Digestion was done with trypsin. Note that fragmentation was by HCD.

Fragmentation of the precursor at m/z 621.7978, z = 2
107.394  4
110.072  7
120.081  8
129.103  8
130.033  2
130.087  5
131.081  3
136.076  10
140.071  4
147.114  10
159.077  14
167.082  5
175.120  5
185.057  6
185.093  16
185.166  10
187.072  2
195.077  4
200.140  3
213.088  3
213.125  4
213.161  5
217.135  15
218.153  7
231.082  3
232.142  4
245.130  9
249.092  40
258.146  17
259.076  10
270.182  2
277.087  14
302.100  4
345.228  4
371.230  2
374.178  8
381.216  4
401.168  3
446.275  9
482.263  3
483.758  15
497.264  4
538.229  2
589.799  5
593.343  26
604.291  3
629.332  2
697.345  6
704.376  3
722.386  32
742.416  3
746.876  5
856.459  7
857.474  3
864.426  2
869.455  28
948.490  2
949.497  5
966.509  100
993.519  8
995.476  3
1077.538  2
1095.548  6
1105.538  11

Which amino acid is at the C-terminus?
That is arginine (R).

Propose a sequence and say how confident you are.
M(ox)EPFEFTLGR, confident, 99%

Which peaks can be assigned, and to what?
175.120 [y1]; 232.142 [y2]; 345.228 [y3]; 446.275 [y4]; 593.343 [y5]; 722.386 [y6]; 869.455 [y7]; 966.509 [y8]; 483.758 [y8^2]; 1095.548 [y9]; 277.087 [b2]; 704.376 [y6-H2O]; 948.490 [y8-H2O]; 1077.538 [y9-H2O]; 213.088 [b2-CH4SO]; 259.076 [b2-H2O]; 249.092 [a2]; 589.799 [precursor-CH4SO^2]; 217.135 [PF-CO internal]; 245.130 [PF internal]; 120.081 [F immonium]

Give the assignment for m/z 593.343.
m/z 593.343 is labelled y5, which refers to the last 5 residues (FTLGR), charge 1+.

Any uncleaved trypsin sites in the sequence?
None were missed.

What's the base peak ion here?
Identity of m/z 966.509: y8 - the last 8 residues (PFEFTLGR), charge 1+.